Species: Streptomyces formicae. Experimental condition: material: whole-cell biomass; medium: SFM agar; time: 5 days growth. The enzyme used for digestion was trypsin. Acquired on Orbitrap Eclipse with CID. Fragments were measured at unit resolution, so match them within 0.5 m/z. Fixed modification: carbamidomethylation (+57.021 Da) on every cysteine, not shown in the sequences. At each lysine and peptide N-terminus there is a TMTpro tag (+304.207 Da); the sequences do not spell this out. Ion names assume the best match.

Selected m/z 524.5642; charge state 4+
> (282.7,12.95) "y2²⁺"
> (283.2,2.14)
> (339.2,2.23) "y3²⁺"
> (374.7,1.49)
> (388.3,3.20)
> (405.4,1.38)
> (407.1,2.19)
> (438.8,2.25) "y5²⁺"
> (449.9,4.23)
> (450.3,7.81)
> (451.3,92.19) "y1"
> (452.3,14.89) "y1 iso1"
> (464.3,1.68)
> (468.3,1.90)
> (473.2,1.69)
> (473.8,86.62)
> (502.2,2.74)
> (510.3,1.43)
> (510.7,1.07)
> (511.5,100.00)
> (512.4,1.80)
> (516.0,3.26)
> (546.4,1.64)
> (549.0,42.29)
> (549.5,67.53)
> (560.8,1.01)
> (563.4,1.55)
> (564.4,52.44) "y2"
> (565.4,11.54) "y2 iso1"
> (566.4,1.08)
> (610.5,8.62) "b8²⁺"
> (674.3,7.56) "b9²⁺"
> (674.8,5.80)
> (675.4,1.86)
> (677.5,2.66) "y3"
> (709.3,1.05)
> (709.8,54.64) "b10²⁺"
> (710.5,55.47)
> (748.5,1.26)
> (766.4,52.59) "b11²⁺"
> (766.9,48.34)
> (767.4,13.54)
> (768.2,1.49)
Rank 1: SRDDLQTVQALLK
ID confidence: 99%
Mods: only the fixed ones
Chemical formula: C79[13C]14H161N21[15N]4O28
Theoretical neutral mass: 2094.2294 Da
Error: -0.8 ppm
Share of listed intensity explained: 40%
Cleavages seen: 5 of 12
Protein's organism: Streptomyces formicae
Observed mass: 2094.228 Da
Order not shown by the fragments: S1-V8